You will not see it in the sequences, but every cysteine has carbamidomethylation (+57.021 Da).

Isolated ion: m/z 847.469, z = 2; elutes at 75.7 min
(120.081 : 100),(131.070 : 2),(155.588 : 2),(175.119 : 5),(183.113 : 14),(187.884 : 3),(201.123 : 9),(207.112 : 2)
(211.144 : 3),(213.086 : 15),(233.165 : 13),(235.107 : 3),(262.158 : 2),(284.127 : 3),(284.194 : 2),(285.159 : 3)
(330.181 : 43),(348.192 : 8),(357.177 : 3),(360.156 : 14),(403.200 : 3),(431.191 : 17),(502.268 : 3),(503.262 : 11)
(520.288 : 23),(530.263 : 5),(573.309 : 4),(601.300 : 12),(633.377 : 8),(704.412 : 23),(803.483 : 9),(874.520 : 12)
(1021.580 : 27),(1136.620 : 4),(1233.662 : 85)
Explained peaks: 120.081 (immonium F), 1233.662 (y11), 330.181 (b3-H2O), 1021.580 (y9), 704.412 (y6), 520.288 (y4), 431.191 (internal-PDFA), 213.086 (internal-PD), 183.113 (b2-H2O), 360.156 (internal-PDF), 601.300 (internal-PDFAVA), 874.520 (y8), 503.262 (y4-NH3), 803.483 (y7), 201.123 (b2), 348.192 (b3), 633.377 (y5), 175.119 (y1), 530.263 (internal-PDFAV), 1136.620 (y10), 235.107 (internal-SF), 502.268 (y4-H2O), 211.144 (internal-IP), 207.112 (internal-SF-CO)
Matches:
#1 ISFIPDFAVAIPTFR (confident)
Cleavages seen: 11 of 14; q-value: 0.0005; Organism: Homo sapiens; Measured neutral mass: 1692.923 Da; Peptide ends: one end was not made by the enzyme; Order not shown by the fragments: I1-S2, P12-F14

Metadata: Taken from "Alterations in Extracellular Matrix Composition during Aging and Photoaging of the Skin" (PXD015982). Sampled organism(s): Homo sapiens. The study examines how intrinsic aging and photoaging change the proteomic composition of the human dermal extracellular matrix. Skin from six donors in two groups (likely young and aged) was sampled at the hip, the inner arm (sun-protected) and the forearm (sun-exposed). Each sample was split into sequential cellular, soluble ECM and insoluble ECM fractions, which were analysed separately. Cryo-milled skin was extracted step-wise into a cellular fraction (NaCl/CHAPS), a soluble ECM fraction (chaotrope) and an insoluble ECM fraction (CNBr digest). Each fraction was digested by FASP with trypsin and analysed by nanoLC C18 120-min gradient on an LTQ Orbitrap Velos with top-20 CID. Conditions of this sample: material: skin, hip. Digest: trypsin. Measurements were performed with LTQ Orbitrap Velos as the instrument.